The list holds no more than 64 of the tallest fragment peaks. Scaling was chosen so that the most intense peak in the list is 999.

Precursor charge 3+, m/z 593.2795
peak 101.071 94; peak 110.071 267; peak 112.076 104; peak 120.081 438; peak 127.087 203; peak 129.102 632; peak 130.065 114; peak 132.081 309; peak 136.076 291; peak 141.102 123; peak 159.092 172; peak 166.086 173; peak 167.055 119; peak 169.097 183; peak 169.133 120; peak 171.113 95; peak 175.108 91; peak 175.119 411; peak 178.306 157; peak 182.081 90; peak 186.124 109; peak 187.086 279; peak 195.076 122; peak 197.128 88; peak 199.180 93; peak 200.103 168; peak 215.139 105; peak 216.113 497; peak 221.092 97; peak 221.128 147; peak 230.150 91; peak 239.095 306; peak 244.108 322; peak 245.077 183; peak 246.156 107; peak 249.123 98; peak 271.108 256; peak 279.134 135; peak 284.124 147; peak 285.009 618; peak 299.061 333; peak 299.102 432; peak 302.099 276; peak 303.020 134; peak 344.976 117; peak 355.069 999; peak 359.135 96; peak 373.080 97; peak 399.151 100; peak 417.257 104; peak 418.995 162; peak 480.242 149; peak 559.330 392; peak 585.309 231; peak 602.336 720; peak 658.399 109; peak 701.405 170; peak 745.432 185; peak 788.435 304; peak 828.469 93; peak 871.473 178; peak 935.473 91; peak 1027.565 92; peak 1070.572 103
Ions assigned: 602.336 (y5); 216.113 (a2); 175.119 (y1); 244.108 (b2); 788.435 (y7); 302.099 (internal DEG); 585.309 (y5-NH3); 871.473 (y8-CH4SO); 159.092 (Imm-W); 701.405 (y6); 246.156 (y2); 417.257 (y3); 1070.572 (y10-CH4SO); 359.135 (b3); 101.071 (Imm-Q); 935.473 (y8)
Proposed sequence: GWDEGVAQM(+15.99)SVGQK(+43.01)AR 90%
Modified residues: oxidation on M9 and carbamylation on K14 | Bonds covered: 9 of 15 | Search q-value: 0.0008 | From protein: peptidylprolyl isomerase (O3P69_008059, A0AAW0T1M4) | Precursor neutral mass: 1776.817 Da | Residues whose order the peaks leave open: G1-W2, E4-Q8, G12-Q13

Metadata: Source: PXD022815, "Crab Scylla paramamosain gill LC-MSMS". The material is from Scylla paramamosain. Proteins were digested with trypsin. Data were collected with HCD fragmentation on Orbitrap Fusion Lumos.